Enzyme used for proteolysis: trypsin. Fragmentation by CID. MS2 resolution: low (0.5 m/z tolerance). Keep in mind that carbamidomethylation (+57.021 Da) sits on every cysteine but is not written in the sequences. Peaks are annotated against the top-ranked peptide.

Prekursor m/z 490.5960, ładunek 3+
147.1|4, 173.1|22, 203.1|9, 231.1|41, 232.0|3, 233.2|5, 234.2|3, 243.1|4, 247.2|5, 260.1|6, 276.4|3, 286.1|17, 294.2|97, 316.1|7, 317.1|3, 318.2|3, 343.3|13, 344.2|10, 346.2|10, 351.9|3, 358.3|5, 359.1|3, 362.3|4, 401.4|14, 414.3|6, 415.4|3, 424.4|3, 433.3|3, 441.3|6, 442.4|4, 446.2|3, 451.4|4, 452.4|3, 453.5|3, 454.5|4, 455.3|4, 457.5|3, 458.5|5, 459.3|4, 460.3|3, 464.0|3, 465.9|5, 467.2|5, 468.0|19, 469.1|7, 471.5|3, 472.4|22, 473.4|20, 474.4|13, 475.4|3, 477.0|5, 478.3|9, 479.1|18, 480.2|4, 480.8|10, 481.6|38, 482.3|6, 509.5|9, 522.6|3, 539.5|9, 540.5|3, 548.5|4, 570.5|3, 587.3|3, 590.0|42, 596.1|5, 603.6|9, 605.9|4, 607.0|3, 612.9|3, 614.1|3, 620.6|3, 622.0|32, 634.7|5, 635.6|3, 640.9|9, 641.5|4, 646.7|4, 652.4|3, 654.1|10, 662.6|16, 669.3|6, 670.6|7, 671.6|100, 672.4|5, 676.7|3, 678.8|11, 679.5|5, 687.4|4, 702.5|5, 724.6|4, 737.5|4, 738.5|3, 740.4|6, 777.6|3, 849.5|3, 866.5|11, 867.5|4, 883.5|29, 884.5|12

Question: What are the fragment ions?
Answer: 294.2 is y5^2+, 702.5 is y6 +D, 401.4 is y7^2+ +V, 539.5 is y9^2+ +FE, 590.0 is y10^2+ +T, 671.6 is y11^2+ +Y, 669.3 is b5, 883.5 is b7 +VD, 662.6 is b11^2+ or y11-H2O^2+, 884.5 is b7 13C

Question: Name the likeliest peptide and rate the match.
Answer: KYTFEVDVRANK (99%)

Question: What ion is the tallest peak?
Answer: m/z 671.6 is identified as y11^2+, representing the last 11 residues (YTFEVDVRANK), charge 2+.